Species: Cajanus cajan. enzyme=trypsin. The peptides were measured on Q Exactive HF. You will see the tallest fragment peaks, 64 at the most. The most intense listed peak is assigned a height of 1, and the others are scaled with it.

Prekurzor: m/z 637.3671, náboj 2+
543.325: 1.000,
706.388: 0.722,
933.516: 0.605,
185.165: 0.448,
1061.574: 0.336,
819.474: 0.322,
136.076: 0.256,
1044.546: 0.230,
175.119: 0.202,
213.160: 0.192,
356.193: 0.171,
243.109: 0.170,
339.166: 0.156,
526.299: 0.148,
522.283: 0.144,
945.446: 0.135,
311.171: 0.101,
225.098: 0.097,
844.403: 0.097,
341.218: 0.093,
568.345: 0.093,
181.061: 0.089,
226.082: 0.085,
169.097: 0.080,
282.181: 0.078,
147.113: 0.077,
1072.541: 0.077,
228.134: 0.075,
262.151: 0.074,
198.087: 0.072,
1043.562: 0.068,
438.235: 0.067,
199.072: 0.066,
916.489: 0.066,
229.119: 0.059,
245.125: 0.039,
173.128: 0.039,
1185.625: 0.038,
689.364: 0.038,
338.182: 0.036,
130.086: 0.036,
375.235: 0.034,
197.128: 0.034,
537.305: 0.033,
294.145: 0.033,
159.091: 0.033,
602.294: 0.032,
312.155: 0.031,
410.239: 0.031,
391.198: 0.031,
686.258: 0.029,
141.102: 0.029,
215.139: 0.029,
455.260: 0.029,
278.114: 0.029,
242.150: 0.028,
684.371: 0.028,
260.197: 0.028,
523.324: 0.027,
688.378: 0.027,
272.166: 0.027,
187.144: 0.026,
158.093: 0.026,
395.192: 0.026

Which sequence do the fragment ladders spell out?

Charge 2+ and m/z 637.3671 put the neutral mass of the precursor at 1272.720 Da.

Reading the y ions from the C-terminus, with water plus a proton (19.018) as the start:
y1 175.119: +156.101 = R
y2 262.151: +87.032 = S
y3 375.235: +113.084 = L/I
y5 543.325: +168.090 = a gap (could be A + P, in either order)
y6 706.388: +163.063 = Y
y7 819.474: +113.086 = L/I
y8 933.516: +114.042 = N
y9 1061.574: +128.058 = Q
Last y ion to MH+: 212.15 = a gap (could be L/I + V, in either order)

Reading from the N-terminal end, the b series starts at a proton (1.007):
b2 213.160: +212.153 = a gap (could be L/I + V, in either order)
b3 341.218: +128.058 = Q
b4 455.260: +114.042 = N
b5 568.345: +113.085 = L/I

Partial sequence: [212.153 Da]QNLY[168.090 Da]LSR. Any L could be I.

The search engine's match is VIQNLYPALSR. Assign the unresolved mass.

- VI: calculated 212.152, observed 212.153
- PA: calculated 168.090, observed 168.090
The peptide's calculated mass is 1272.719 Da.

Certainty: 99%
Identified fragments: 543.325 y5; 706.388 y6; 933.516 y8; 185.165 a2; 1061.574 y9; 819.474 y7; 136.076 imm. Y; 1044.546 y9-NH3; 175.119 y1; 213.160 b2; 356.193 internal-IQN; 243.109 internal-QN; 526.299 y5-NH3; 522.283 y9-H2O++; 341.218 b3; 568.345 b5; 169.097 internal-PA; 282.181 internal-PAL; 228.134 internal-NL; 262.151 y2; 1043.562 y9-H2O; 438.235 b4-NH3; 916.489 y8-NH3; 245.125 y2-NH3; 689.364 y6-NH3; 375.235 y3; 410.239 y7++; 391.198 internal-NLY; 141.102 internal-PA-CO; 455.260 b4; 242.150 internal-IQ; 688.378 y6-H2O; 272.166 y5++; 158.093 y1-NH3
Further peaks fit a co-eluting peptide: ESITC(cam)FNYIK [z=2] - 147.113 y1; 260.197 y2; 537.305 y4; 684.371 y5; 844.403 y6; 945.446 y7